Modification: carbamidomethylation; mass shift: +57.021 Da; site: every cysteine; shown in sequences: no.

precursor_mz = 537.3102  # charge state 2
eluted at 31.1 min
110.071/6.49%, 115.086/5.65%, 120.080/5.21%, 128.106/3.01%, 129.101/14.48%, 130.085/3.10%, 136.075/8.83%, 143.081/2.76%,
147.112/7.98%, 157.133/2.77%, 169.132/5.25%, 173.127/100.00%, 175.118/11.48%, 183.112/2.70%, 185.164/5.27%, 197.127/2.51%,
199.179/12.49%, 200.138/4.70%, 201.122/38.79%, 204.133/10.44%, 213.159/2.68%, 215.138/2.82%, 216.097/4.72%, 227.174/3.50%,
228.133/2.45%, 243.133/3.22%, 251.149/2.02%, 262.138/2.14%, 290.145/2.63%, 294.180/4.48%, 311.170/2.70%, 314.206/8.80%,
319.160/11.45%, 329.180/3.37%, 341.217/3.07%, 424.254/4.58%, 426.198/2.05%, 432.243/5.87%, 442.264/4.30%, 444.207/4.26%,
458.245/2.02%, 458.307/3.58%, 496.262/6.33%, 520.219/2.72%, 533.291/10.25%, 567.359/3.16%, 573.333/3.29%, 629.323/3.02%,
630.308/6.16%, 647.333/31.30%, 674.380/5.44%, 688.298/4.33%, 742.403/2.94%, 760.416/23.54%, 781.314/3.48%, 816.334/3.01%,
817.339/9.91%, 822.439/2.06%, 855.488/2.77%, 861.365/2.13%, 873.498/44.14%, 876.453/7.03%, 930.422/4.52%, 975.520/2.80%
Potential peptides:
1. TVLINTLDGK	0.99
Calculated mass: 1072.6128 Da; Precursor error: -6.5 ppm; Share of listed intensity explained: 74%; Bond coverage: 8 of 9; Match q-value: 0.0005; From protein: Pyrrolo-quinoline quinone repeat domain-containing protein (Fjoh_0237, A5FNF3); Neutral mass: 1072.606 Da; Order taken from the database: T1-V2
Identified fragments: {"y1-H2O": 129.101, "y1-NH3": 130.085, "y1": 147.112, "a2": 173.127, "b2-H2O": 183.112, "internal-VL-CO": 185.164, "internal-TL-H2O": 197.127, "internal-LI-CO": 199.179, "internal-IN-CO": 200.138, "b2": 201.122, "y2": 204.133, "internal-VL": 213.159, "internal-TL": 215.138, "internal-NT": 216.097, "internal-LI": 227.174, "internal-IN": 228.133, "internal-INT-H2O": 311.170, "b3": 314.206, "y3": 319.160, "internal-INT": 329.180, "internal-LIN": 341.217, "y4": 432.243, "internal-LINT": 442.264, "internal-NTLD": 444.207, "y5": 533.291, "y6-H2O": 629.323, "y6-NH3": 630.308, "y6": 647.333, "y7-H2O": 742.403, "y7": 760.416, "y8-H2O": 855.488, "y8": 873.498}

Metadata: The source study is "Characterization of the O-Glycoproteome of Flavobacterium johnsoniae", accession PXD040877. Derived from Flavobacterium johnsoniae UW101. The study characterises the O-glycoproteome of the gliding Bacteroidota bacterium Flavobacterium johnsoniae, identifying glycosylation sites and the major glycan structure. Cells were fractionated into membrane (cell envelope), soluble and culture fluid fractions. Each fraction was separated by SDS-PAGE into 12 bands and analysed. Recorded for this sample: strain: UW101; material: soluble fraction; extract: SDS-PAGE gel bands, trypsin digest. Protease used: trypsin. Recorded on Orbitrap Fusion Lumos.